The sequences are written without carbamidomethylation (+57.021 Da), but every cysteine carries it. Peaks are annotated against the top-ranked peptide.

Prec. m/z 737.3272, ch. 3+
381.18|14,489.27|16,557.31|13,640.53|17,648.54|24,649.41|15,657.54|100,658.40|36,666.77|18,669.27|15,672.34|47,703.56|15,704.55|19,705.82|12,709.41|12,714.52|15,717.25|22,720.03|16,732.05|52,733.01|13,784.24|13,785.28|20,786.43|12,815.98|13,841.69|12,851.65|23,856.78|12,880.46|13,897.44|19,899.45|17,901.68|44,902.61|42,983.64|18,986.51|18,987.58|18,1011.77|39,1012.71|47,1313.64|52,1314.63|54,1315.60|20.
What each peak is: y5 557.31; y6 +D 672.34; y7 +L 785.28; y8 +N 899.45; y9 +S 986.51; y12 +PTE 1313.64; y12(2+) 657.54; y16(2+) 901.68; y18(2+) +GY 1011.77; b7 784.24; b8 +I 897.44; y12-18(2+) 648.54; b8-17 880.46; b13-18(2+) 704.55; a4 381.18; y7 isotope 786.43
Peptide: TSGYTCNIPTESNLDSGEHK [good]
Error: +0.2 ppm | Matched intensity: 47% | Backbone bonds with an ion: 9 of 19 | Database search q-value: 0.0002 | Observed mass: 2208.960 Da

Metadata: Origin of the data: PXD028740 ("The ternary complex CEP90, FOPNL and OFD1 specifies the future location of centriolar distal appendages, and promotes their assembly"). Sample origin: Homo sapiens. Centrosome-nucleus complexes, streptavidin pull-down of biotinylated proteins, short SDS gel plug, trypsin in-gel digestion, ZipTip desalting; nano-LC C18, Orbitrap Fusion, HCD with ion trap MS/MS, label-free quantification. Recorded for this sample: strain: HEK293 Flp-In T-REx; material: centrosome-nucleus complexes; extract: streptavidin pull-down (BioID). Digestion: trypsin. MS instrument: Orbitrap Fusion | fragmentation: CID. MS2 resolution: low (0.5 m/z tolerance).